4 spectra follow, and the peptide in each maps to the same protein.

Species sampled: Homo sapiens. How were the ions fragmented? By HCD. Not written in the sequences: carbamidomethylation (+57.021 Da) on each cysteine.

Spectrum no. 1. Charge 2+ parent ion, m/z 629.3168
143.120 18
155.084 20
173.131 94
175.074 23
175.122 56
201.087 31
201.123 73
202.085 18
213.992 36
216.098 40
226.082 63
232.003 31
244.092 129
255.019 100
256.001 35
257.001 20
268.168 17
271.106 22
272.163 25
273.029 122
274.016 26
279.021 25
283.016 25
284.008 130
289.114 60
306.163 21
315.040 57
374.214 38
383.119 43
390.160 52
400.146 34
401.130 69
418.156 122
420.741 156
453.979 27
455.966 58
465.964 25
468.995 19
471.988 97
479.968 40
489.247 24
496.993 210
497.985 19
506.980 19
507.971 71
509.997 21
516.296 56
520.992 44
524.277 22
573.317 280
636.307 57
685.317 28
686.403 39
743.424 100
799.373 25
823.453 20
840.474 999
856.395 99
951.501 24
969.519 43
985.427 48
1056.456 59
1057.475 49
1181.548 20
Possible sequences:
#1 SSNEPGIGPLMR | 99%
Ion assignments:
143.120 18 unassigned
155.084 20 unassigned
173.131 94 unassigned
175.074 23 b2
175.122 56 y1
201.087 31 unassigned
201.123 73 unassigned
202.085 18 int SN
213.992 36 unassigned
216.098 40 int NE-28
226.082 63 int NE-18
232.003 31 unassigned
244.092 129 int NE
255.019 100 unassigned
256.001 35 unassigned
257.001 20 unassigned
268.168 17 int PGI
271.106 22 b3-18
272.163 25 unassigned
273.029 122 unassigned
274.016 26 unassigned
279.021 25 unassigned
283.016 25 unassigned
284.008 130 unassigned
289.114 60 b3
306.163 21 y2
315.040 57 unassigned
374.214 38 unassigned
383.119 43 unassigned
390.160 52 a4
400.146 34 b4-18
401.130 69 b4-17
418.156 122 b4
420.741 156 y8^2+
453.979 27 unassigned
455.966 58 unassigned
465.964 25 unassigned
468.995 19 unassigned
471.988 97 unassigned
479.968 40 unassigned
489.247 24 unassigned
496.993 210 unassigned
497.985 19 unassigned
506.980 19 unassigned
507.971 71 unassigned
509.997 21 unassigned
516.296 56 y4
520.992 44 unassigned
524.277 22 unassigned
573.317 280 y5
636.307 57 unassigned
685.317 28 b7
686.403 39 y6
743.424 100 y7
799.373 25 unassigned
823.453 20 y8-17
840.474 999 y8
856.395 99 unassigned
951.501 24 y9-18
969.519 43 y9
985.427 48 unassigned
1056.456 59 unassigned
1057.475 49 unassigned
1181.548 20 unassigned

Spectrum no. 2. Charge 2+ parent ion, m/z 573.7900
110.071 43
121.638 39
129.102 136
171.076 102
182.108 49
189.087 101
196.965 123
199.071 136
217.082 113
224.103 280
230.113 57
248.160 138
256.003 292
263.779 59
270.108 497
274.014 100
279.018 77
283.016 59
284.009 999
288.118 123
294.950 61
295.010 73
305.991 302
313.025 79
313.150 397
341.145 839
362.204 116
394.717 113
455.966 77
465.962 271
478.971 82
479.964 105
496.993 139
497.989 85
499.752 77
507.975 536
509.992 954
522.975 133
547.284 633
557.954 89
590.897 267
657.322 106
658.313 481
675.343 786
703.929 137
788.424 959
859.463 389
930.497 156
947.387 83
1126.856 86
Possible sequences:
#1 ESAALQNANTK | 99%
Ion assignments:
110.071 43 unassigned
121.638 39 unassigned
129.102 136 y1-18
171.076 102 unassigned
182.108 49 unassigned
189.087 101 a2
196.965 123 unassigned
199.071 136 b2-18
217.082 113 b2
224.103 280 unassigned
230.113 57 int SAA
248.160 138 y2
256.003 292 unassigned
263.779 59 unassigned
270.108 497 b3-18
274.014 100 unassigned
279.018 77 unassigned
283.016 59 unassigned
284.009 999 unassigned
288.118 123 b3
294.950 61 unassigned
295.010 73 unassigned
305.991 302 unassigned
313.025 79 unassigned
313.150 397 unassigned
341.145 839 b4-18
362.204 116 y3
394.717 113 y7^2+
455.966 77 unassigned
465.962 271 unassigned
478.971 82 unassigned
479.964 105 unassigned
496.993 139 unassigned
497.989 85 unassigned
499.752 77 unassigned
507.975 536 unassigned
509.992 954 unassigned
522.975 133 unassigned
547.284 633 y5
557.954 89 unassigned
590.897 267 unassigned
657.322 106 unassigned
658.313 481 y6-17
675.343 786 y6
703.929 137 unassigned
788.424 959 y7
859.463 389 y8
930.497 156 y9
947.387 83 unassigned
1126.856 86 unassigned

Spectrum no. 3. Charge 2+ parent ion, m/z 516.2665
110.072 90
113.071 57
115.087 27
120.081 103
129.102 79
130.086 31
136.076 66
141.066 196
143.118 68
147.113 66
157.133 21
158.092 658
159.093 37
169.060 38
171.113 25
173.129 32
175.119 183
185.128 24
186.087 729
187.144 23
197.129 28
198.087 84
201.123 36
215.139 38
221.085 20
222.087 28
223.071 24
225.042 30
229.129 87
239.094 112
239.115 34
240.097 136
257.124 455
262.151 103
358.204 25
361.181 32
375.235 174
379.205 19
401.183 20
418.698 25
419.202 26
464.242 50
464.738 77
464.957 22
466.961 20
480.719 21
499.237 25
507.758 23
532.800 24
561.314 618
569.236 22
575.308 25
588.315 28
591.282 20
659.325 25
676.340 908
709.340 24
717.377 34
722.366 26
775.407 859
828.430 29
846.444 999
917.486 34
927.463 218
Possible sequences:
#1 NAAVDWLSR | 99%
Ion assignments:
110.072 90 unassigned
113.071 57 unassigned
115.087 27 unassigned
120.081 103 unassigned
129.102 79 unassigned
130.086 31 unassigned
136.076 66 unassigned
141.066 196 unassigned
143.118 68 int AV-28
147.113 66 unassigned
157.133 21 unassigned
158.092 658 a2
159.093 37 imm W
169.060 38 b2-17
171.113 25 int AV
173.129 32 int LS-28
175.119 183 y1
185.128 24 unassigned
186.087 729 b2
187.144 23 unassigned
197.129 28 unassigned
198.087 84 unassigned
201.123 36 int LS
215.139 38 unassigned
221.085 20 unassigned
222.087 28 unassigned
223.071 24 unassigned
225.042 30 unassigned
229.129 87 a3
239.094 112 unassigned
239.115 34 b3-18
240.097 136 b3-17
257.124 455 b3
262.151 103 y2
358.204 25 y3-17
361.181 32 unassigned
375.235 174 y3
379.205 19 y6-18^2+
401.183 20 int VDW
418.698 25 unassigned
419.202 26 unassigned
464.242 50 unassigned
464.738 77 unassigned
464.957 22 unassigned
466.961 20 unassigned
480.719 21 unassigned
499.237 25 unassigned
507.758 23 parent-17^2+
532.800 24 unassigned
561.314 618 y4
569.236 22 unassigned
575.308 25 unassigned
588.315 28 unassigned
591.282 20 unassigned
659.325 25 unassigned
676.340 908 y5
709.340 24 unassigned
717.377 34 unassigned
722.366 26 unassigned
775.407 859 y6
828.430 29 y7-18
846.444 999 y7
917.486 34 y8
927.463 218 unassigned

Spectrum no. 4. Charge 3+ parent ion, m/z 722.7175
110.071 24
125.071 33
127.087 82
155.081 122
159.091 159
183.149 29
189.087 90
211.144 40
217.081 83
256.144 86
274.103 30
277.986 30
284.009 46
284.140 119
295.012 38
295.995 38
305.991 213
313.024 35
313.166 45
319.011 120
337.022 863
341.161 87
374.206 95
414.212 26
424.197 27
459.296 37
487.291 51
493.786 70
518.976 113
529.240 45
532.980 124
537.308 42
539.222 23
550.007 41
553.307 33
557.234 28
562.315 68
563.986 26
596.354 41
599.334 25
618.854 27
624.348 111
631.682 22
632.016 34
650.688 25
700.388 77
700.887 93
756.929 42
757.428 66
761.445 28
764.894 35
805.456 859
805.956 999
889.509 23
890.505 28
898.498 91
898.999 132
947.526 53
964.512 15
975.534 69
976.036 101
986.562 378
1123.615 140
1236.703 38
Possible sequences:
#1 SEGPWPLYIHPQSLSVLSR | 99%
Ion assignments:
110.071 24 imm H
125.071 33 unassigned
127.087 82 unassigned
155.081 122 unassigned
159.091 159 imm W
183.149 29 unassigned
189.087 90 a2
211.144 40 unassigned
217.081 83 b2
256.144 86 unassigned
274.103 30 b3
277.986 30 unassigned
284.009 46 unassigned
284.140 119 unassigned
295.012 38 unassigned
295.995 38 unassigned
305.991 213 unassigned
313.024 35 unassigned
313.166 45 unassigned
319.011 120 unassigned
337.022 863 unassigned
341.161 87 int GPW
374.206 95 int PLY
414.212 26 int YIH
424.197 27 unassigned
459.296 37 unassigned
487.291 51 int PLYI
493.786 70 y9^2+
518.976 113 unassigned
529.240 45 a5
532.980 124 unassigned
537.308 42 unassigned
539.222 23 b5-18
550.007 41 unassigned
553.307 33 y10-18^2+
557.234 28 b5
562.315 68 y10^2+
563.986 26 unassigned
596.354 41 unassigned
599.334 25 unassigned
618.854 27 y11^2+
624.348 111 int PLYIH
631.682 22 y16^3+
632.016 34 y16^3+ 13C
650.688 25 y17^3+
700.388 77 y12^2+
700.887 93 y12^2+ 13C
756.929 42 y13^2+
757.428 66 y13^2+ 13C
761.445 28 y7
764.894 35 unassigned
805.456 859 y14^2+
805.956 999 y14^2+ 13C
889.509 23 y8
890.505 28 unassigned
898.498 91 y15^2+
898.999 132 y15^2+ 13C
947.526 53 unassigned
964.512 15 unassigned
975.534 69 y17^2+
976.036 101 y17^2+ 13C
986.562 378 y9
1123.615 140 y10
1236.703 38 y11

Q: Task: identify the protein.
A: E3 ubiquitin-protein ligase UBR4 (UBR4, Q5T4S7).